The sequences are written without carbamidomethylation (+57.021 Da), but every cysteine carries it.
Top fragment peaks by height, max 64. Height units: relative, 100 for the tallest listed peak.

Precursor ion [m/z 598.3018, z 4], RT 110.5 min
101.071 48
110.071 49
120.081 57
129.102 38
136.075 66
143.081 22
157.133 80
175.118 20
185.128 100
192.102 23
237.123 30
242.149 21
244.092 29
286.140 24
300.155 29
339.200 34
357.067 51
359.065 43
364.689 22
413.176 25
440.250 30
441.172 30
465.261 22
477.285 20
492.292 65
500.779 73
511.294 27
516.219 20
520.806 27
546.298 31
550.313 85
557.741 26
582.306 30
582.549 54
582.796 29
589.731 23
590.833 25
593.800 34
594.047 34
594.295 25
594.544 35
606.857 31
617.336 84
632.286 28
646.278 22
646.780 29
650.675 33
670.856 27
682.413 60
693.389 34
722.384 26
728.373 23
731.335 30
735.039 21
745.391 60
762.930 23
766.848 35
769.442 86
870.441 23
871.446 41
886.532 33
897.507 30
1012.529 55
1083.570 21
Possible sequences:
* STDHPKYSDM(ox)IVAAIQAEKNR | almost certain, 99%
Elemental formula: C101H164N30O35S
Precursor error: +3.5 ppm
Intensity explained: 41%
Bonds covered: 11 of 20
Source protein: Histone H1.0 (H1-0, P07305)
Residues: 22-42
Measured neutral mass: 2389.178 Da
Order not shown by the fragments: S1-H4, P5-D9, E18-N20
Labelled peaks: 101.07 (Q immonium), 110.07 (H immonium), 136.08 (Y immonium), 175.12 (y1), 242.15 (internal VAA), 364.69 (y6-NH3(2+)), 413.18 (a4), 441.17 (b4), 465.26 (y8(2+)), 500.78 (y9(2+)), 516.22 (b9(2+)), 546.30 (y4), 550.31 (y10(2+)), 593.80 (precursor-H2O(4+)), 594.05 (precursor-NH3(4+)), 594.30 (precursor-NH3(4+) 13C), 594.54 (precursor-NH3(4+) 13C2), 606.86 (y11(2+)), 617.34 (y5), 646.28 (b11(2+)), 646.78 (b11(2+) 13C), 650.68 (y17(3+)), 728.37 (y6-NH3), 731.34 (b13(2+)), 745.39 (y6), 766.85 (b14(2+))

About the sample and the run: Sample origin: Homo sapiens. Experimental condition: material: prostate tissue (FFPE radical prostatectomy); extract: whole cell protein extract, SAX fractionated; method: Super-SILAC spike-in reference, Q Exactive. The protein sample was treated with trypsin for digestion. Fragmentation used: HCD.